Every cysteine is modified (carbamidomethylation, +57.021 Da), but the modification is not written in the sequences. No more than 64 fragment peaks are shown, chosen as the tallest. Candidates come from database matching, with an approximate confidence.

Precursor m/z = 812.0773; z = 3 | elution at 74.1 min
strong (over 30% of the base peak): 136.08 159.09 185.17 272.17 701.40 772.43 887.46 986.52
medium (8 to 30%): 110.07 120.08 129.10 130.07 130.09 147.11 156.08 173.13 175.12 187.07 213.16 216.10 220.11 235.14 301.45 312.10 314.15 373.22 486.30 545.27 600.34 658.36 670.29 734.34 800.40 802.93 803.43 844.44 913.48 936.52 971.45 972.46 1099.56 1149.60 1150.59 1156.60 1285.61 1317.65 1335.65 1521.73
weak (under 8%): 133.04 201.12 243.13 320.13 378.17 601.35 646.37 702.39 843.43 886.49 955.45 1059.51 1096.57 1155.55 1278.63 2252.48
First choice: LVIGGEACLWGEYVDATNLTPR [0.99]
PTMs: only the fixed ones
Formula: C108H168N28O34S
Monoisotopic mass: 2433.1998 Da
Matched intensity: 63%
Bonds covered: 15 of 21
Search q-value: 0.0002
Order not shown by the fragments: L1-V2, I3-C8
Identified fragments:
133.04: Imm-C(cam)
136.08: Imm-Y
159.09: Imm-W
175.12: y1
185.17: a2
187.07: int(GE)
213.16: b2
216.10: int(TN)
235.14: y4-NH3(2+)
272.17: y2
373.22: y3
486.30: y4
600.34: y5
701.40: y6
772.43: y7
800.40: b8
887.46: y8
913.48: b9
986.52: y9
1099.56: b10
1149.60: y10
1156.60: b11
1278.63: y11
1285.61: b12
1317.65: y12-H2O
1335.65: y12
1521.73: y13

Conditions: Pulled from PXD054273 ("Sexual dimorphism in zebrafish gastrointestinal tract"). This sample is of Danio rerio origin. Label-free proteomics of the zebrafish gastrointestinal tract to identify proteins underlying sexual dimorphism in digestion, absorption and drug metabolism. The sample: material: gastrointestinal tract. enzyme=trypsin. These are HCD spectra acquired on Q Exactive HF.